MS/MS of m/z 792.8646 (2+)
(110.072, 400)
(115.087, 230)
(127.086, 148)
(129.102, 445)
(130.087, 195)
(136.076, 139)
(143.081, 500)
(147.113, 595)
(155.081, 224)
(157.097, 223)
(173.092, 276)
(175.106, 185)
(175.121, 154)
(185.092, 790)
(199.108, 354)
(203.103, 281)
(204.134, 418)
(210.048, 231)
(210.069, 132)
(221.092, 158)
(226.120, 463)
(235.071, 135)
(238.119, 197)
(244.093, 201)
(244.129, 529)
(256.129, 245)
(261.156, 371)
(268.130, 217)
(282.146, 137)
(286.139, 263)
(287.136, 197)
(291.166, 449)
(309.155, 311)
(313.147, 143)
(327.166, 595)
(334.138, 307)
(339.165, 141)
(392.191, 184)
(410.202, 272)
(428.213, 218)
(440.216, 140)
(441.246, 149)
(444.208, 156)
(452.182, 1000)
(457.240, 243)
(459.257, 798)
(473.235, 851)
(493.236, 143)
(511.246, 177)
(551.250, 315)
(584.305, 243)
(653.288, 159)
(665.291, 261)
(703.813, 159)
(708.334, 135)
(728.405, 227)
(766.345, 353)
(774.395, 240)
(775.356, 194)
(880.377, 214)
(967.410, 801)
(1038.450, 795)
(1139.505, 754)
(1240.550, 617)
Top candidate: AATTTTASNTN(deam)VC(cam)SGK
Posterior probability: 0.25
Lower-ranked matches: none found
Annotation: 147.113 is y1, 204.134 is y2, 291.166 is y3, 665.291 is y6, 766.345 is y7, 880.377 is y8, 967.410 is y9, 1038.450 is y10, 1139.505 is y11, 1240.550 is y12, 143.081 is b2, 244.129 is b3, 129.102 is y1-H2O, 130.087 is y1-NH3, 226.120 is b3-H2O, 327.166 is b4-H2O, 428.213 is b5-H2O, 115.087 is a2

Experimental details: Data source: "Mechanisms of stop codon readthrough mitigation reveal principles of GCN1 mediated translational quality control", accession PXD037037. Species listed for the study: Caenorhabditis elegans and Homo sapiens. Proteins were subjected to digestion with trypsin. Instrument: Q Exactive HF, HCD.